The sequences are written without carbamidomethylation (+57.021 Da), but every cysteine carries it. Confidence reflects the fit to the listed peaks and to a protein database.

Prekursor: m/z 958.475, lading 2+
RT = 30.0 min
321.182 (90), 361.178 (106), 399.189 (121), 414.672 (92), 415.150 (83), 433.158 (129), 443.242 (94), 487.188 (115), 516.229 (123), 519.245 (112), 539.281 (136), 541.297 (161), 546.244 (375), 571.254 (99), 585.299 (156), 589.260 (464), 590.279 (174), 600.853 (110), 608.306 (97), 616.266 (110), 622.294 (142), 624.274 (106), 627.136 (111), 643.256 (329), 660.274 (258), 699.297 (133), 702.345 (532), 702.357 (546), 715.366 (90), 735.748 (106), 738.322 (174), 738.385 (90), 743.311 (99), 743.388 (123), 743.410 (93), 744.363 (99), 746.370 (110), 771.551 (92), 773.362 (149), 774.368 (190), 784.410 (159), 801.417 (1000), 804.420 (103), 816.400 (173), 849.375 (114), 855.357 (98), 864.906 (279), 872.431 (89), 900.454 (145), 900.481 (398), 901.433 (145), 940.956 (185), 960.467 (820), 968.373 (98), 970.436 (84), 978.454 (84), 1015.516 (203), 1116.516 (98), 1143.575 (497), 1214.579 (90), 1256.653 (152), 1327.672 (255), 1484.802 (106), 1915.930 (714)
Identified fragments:
| m/z | ion |
|---|---|
| 361.178 | y3 |
| 415.150 | b4-H2O |
| 433.158 | b4 |
| 546.244 | b5 |
| 571.254 | y5-H2O |
| 589.260 | y5 |
| 643.256 | b6-NH3 |
| 660.274 | b6 |
| 702.357 | y6 |
| 773.362 | b7 |
| 784.410 | y7-NH3 |
| 801.417 | y7 |
| 900.481 | y8 |
| 901.433 | b8 |
| 1015.516 | y9 |
| 1143.575 | y10 |
| 1214.579 | b11 |
| 1256.653 | y11 |
| 1327.672 | b12 |
| 1915.930 | parent |
Best hit: SESELNIQDVVINNDAR
Probability correct: 0.99
Modified residues: none; Share of listed intensity explained: 49%; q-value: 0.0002; Order not shown by the fragments: S1-E4, D15-R17

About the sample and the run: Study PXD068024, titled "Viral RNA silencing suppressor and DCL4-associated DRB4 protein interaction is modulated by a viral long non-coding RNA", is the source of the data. The sample analysed here came from Nicotiana benthamiana. The sample: material: leaf; treatment: TurboID-EYFP-p14 (bait); extract: streptavidin enrichment of biotinylated proteins; dose: 200 µM biotin; time: 40 h post-infiltration plus 6 h biotin; method: timsTOF Pro 2, DDA. Cleaved with trypsin.